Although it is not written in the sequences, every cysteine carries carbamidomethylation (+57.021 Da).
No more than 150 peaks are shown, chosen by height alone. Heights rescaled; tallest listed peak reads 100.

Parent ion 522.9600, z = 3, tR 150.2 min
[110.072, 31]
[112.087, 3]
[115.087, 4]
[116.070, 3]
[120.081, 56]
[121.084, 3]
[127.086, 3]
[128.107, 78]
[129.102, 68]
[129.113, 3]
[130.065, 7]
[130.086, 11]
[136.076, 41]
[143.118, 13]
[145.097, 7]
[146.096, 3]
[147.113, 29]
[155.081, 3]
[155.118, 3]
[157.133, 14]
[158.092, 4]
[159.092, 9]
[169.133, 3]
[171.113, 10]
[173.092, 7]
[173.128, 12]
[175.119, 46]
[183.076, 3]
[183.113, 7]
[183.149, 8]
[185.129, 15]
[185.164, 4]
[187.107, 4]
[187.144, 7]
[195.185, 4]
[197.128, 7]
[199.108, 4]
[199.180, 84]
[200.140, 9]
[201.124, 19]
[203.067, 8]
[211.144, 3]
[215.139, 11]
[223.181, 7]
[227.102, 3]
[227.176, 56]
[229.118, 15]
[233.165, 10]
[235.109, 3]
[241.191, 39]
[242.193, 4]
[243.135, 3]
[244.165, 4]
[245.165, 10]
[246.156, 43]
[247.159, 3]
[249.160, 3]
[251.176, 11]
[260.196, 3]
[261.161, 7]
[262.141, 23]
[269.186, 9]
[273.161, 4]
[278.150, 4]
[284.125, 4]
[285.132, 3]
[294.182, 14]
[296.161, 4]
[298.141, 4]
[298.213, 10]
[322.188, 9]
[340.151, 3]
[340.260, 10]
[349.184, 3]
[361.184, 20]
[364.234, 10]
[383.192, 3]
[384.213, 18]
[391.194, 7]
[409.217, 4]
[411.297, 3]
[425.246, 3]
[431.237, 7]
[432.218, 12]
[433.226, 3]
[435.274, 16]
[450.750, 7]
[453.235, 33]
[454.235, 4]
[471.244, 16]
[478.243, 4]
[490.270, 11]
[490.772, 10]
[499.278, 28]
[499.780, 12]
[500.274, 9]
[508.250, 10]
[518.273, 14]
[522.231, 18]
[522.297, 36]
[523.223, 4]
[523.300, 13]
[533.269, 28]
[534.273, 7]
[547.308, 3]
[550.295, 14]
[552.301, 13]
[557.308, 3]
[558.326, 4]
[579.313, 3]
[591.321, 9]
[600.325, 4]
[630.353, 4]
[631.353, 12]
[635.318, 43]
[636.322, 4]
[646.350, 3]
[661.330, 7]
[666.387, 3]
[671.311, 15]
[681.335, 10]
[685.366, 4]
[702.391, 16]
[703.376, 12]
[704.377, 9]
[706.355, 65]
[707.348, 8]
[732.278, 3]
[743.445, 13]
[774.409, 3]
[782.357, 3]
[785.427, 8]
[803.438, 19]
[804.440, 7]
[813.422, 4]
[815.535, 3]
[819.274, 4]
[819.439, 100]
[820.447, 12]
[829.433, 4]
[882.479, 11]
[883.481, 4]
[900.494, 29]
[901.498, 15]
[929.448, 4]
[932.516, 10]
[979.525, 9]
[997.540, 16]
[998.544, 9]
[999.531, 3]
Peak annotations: 147.113 y1, 294.182 y2, 431.237 y3, 518.273 y4, 631.353 y5, 702.391 y6, 803.438 y7, 900.494 y8, 450.750 y8^2, 997.540 y9, 499.278 y9^2, 269.186 b2, 384.213 b3, 471.244 b4, 129.102 y1-H2O, 130.086 y1-NH3, 685.366 y6-NH3, 785.427 y7-H2O, 882.479 y8-H2O, 979.525 y9-H2O, 490.270 y9-H2O^2, 251.176 b2-H2O, 453.235 b4-H2O, 552.301 b5-H2O, 128.107 a1, 241.191 a2, 278.150 int PPT-H2O, 296.161 int PPT, 409.217 int AISH, 110.072 imm. H, 120.081 imm. F, 121.084 imm. F iso1, 242.193 a2 iso1, 454.235 b4-H2O iso1, 490.772 y9-H2O^2 iso1, 499.780 y9^2 iso1, 804.440 y7 iso1, 883.481 y8-H2O iso1, 901.498 y8 iso1, 998.544 y9 iso1
Candidate: [Acetyl]-LLDSVPPTAISHFK (high, 99%)
PTMs: acetylation on the N-terminus; Formula: C73H115N17O21; Explained intensity: 36%; Organism: Homo sapiens
Likely co-fragmented peptide: LLLALMESR [z=2] - 175.119 y1, 227.176 b2, 340.260 b3, 391.194 y3, 411.297 b4, 522.231 y4, 635.318 y5, 706.355 y6, 819.439 y7

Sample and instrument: Origin (species): Homo sapiens. Recorded for this sample: strain: OVISE; material: cultured cells; genotype: ARID1A mutant with tet-inducible wild-type ARID1A; treatment: vehicle (DMSO); time: 96 h; medium: RPMI 1640 with 10% fetal calf serum. The sample was digested using trypsin. MS2 fragmentation method: HCD.